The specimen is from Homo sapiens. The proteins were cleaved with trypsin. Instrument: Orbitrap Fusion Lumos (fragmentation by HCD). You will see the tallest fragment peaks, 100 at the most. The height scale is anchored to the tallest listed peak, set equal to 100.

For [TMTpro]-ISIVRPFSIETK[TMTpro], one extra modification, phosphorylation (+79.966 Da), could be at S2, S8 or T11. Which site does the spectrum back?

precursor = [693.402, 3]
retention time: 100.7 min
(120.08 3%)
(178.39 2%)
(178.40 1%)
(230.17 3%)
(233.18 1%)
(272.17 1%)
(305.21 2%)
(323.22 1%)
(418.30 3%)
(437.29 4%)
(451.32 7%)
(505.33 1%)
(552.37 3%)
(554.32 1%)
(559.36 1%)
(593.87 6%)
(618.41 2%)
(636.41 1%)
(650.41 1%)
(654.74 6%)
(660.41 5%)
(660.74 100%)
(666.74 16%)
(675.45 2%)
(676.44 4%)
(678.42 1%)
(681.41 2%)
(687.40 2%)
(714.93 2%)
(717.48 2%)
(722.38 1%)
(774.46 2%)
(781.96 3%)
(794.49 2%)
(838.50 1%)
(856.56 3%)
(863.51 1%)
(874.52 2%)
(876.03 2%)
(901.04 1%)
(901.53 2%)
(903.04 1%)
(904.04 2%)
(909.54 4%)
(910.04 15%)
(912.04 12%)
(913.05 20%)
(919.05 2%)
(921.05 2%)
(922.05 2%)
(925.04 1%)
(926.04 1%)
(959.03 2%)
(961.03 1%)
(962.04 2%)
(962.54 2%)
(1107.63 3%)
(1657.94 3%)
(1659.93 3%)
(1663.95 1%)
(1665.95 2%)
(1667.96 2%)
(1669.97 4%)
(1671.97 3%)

The ions y2 at 552.37, y3 at 681.41 and y4 at 794.49 fit S8 and not T11. When tested against b5²⁺ at 437.29, b3 at 618.41 and b4 at 717.48, the placement at S8 holds and the placement at S2 does not. The site is S8, and the peptide is written [TMTpro]-ISIVRPFS[Phospho]IETK[TMTpro].

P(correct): 99%
Identified fragments: 451.32 y1, 552.37 y2, 681.41 y3, 794.49 y4, 418.30 b1, 505.33 b2, 618.41 b3, 717.48 b4, 437.29 b5²⁺, 559.36 b7²⁺, 863.51 y5-H3PO4, 1107.63 y7-H3PO4, 554.32 y7-H3PO4²⁺, 722.38 y9-NH3²⁺, 781.96 y11-H3PO4²⁺, 856.56 b5-NH3, 593.87 b8-H3PO4²⁺, 650.41 b9-H3PO4²⁺, 714.93 b10-H3PO4²⁺, 660.74 precursor-H3PO4³⁺, 687.40 precursor-H2O³⁺, 120.08 immonium F, 305.21 cleaved tag